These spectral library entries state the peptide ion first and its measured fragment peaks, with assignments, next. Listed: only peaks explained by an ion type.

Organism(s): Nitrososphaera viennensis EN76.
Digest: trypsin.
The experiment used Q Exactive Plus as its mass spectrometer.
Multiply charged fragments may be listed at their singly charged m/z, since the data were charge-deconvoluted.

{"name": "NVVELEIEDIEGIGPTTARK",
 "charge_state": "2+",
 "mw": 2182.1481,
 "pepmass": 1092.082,
 "peaks": [[2183.155,999,"parent"],[1386.725,793,"y13"],[730.421,760,"y7"],[214.119,629,"b2"],[1628.851,619,"y15"],[1741.933,574,"y16"],[442.230,525,"b4"],[186.124,513,"a2"],[1870.981,481,"y17"],[900.527,463,"y9"],[1257.678,458,"y12"],[313.187,440,"b3"],[1029.568,415,"y10"],[1142.656,398,"y11"],[684.358,392,"b6"],[1499.812,352,"y14"],[1970.048,306,"y18"],[555.314,286,"b5"],[797.440,135,"b7"],[673.398,133,"y6"],[1041.518,110,"b9"],[229.118,107,"internal VE"],[667.331,99,"b6-NH3"],[471.244,92,"internal VELE"],[1368.702,82,"y13-H2O"],[342.204,81,"internal VEL"],[1610.833,72,"y15-H2O"],[243.134,67,"internal EL"],[1852.962,60,"y17-H2O"],[843.505,59,"y8"],[372.177,57,"internal ELE"],[374.251,53,"y3"],[926.481,47,"b8"],[303.214,47,"y2"],[656.361,44,"a6"],[538.288,39,"b5-NH3"],[425.204,37,"b4-NH3"],[475.302,28,"y4"],[527.316,27,"a5"],[357.178,24,"internal EGIG"],[780.415,22,"b7-NH3"]]}
Match confidence: 99%

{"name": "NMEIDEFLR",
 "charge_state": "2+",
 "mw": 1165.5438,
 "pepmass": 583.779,
 "peaks": [[921.466,999,"y7"],[792.424,748,"y6"],[218.096,668,"a2"],[679.340,513,"y5"],[246.091,444,"b2"],[86.097,344,"immonium L/I"],[88.040,323,"immonium D"],[564.314,318,"y4"],[375.133,235,"b3"],[104.053,232,"immonium M"],[175.119,196,"y1"],[229.064,167,"b2-NH3"],[903.453,161,"y7-H2O"],[435.271,89,"y3"],[102.055,87,"immonium E"],[87.056,82,"a1"],[261.090,77,"internal ME"],[120.081,56,"immonium F"],[358.106,47,"b3-NH3"],[233.095,41,"internal ME-CO"],[392.143,26,"internal DEF"],[158.092,24,"y1-NH3"],[271.177,23,"y2-NH3"],[1052.504,21,"y8"],[288.204,19,"y2"],[357.125,18,"b3-H2O"],[418.247,12,"y3-NH3"],[245.075,10,"internal DE"]]}
Match confidence: 99%